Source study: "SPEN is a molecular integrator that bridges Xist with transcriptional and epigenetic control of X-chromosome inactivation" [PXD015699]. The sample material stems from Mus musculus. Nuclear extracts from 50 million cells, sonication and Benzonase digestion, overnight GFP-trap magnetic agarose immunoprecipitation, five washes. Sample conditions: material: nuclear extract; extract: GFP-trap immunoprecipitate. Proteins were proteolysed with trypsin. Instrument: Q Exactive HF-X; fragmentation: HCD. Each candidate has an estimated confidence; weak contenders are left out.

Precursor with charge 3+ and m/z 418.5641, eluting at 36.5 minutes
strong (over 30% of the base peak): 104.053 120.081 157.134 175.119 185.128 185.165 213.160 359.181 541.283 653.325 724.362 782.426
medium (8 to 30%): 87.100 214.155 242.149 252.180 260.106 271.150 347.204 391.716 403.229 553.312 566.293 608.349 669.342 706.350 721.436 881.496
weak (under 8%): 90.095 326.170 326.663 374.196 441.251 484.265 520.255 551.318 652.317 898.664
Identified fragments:
- y1+, 175.119
- y3+, 347.204
- y4+, 484.265
- y5+, 541.283
- y6+, 669.342
- y7+, 782.426
- y7++, 391.716
- y8+, 881.496
- y8++, 441.251
- b2+, 260.106
- y6-NH3+, 652.317
- y6-H2O++, 326.170
- y6-NH3++, 326.663
- y10-NH3++, 553.312
- M immonium, 104.053
Ranking:
1) MQIVLQGHATR, probability 99%
Formula: C53H92N18O15S; Calculated mass: 1252.6710 Da; Error: -0.4 ppm; Bonds covered: 8 of 10; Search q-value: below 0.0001; Precursor neutral mass: 1252.670 Da